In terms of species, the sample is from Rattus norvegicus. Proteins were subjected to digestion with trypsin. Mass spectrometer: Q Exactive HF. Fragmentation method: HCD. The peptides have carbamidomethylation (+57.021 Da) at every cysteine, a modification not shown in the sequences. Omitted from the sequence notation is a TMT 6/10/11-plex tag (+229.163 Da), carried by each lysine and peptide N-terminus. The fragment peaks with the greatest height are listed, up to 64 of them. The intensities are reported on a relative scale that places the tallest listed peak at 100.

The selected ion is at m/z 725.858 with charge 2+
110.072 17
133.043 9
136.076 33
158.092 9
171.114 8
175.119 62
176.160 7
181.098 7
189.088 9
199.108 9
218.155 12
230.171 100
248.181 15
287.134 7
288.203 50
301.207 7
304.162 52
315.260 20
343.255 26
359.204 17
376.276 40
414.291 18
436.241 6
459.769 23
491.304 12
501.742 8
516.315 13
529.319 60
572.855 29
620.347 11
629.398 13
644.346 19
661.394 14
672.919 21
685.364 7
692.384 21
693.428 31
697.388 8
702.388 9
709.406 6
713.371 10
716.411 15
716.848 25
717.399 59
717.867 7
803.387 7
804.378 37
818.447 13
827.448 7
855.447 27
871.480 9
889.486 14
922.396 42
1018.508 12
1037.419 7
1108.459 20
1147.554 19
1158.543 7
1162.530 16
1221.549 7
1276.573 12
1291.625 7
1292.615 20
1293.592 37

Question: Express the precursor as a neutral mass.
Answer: Mass (neutral) 1449.701 Da, computed as (m/z − 1.00728) × 2.

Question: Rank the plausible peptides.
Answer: IADYYYEER (0.99)

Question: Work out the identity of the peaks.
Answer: 230.171 tag ion | 175.119 y1 | 529.319 b3 | 304.162 y2 | 922.396 y6 | 136.076 Imm-Y | 855.447 b5 | 343.255 b1 | 716.848 prec-H2O++ | 692.384 b4 | 1108.459 y8 | 315.260 a1 | 1147.554 b7 | 414.291 b2 | 1018.508 b6 | 158.092 y1-NH3 | 1037.419 y7 | 287.134 y2-NH3 | 827.448 a5

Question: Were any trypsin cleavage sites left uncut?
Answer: No, none.

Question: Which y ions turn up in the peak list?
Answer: y1, y2, y6, y7 and y8.

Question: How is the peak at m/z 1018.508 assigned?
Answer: It is b6 at m/z 1018.508: the first 6 residues (IADYYY), charge 1+.